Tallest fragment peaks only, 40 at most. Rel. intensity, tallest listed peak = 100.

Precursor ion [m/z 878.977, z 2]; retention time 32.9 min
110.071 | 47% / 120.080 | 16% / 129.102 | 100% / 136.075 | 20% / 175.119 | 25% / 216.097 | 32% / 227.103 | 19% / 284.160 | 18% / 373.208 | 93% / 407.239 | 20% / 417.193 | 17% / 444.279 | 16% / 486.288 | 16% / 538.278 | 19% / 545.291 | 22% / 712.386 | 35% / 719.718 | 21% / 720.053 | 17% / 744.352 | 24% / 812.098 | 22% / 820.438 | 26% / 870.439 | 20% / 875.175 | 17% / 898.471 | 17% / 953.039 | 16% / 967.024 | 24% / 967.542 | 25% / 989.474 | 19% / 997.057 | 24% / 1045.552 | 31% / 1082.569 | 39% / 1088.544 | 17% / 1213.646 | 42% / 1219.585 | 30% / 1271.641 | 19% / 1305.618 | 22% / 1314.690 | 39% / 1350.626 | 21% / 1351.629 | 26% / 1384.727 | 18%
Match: KIFEDLEGLPEIPEK
P(correct): 60%
Competing matches: another sequence or form [40%]
Peak labels: [(373.208, "y3 +PEK"), (486.288, "y4 +I"), (712.386, "y6 +PE"), (1045.552, "b9"), (1271.641, "b11 +PE"), (1384.727, "b12 +I"), (129.102, "y1-H2O"), (1351.629, "y12-NH3"), (870.439, "precursor-NH3++"), (120.080, "imm F")]
Further peaks fit a co-eluting peptide: SEKVTPEIMDALPSLK (2+), giving y4 444.279, b5 545.291, y11 1213.646, y12 1314.690

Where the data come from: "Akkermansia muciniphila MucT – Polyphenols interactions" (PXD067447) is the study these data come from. The sample material stems from Akkermansia muciniphila ATCC BAA-835. The sample: strain: MucT (ATCC BAA-835); material: cells; medium: basal medium; treatment: vehicle control; time: 12 h. The proteins underwent trypsin digestion. The fragmentation method was HCD, and the measurements were made on Orbitrap Exploris 480.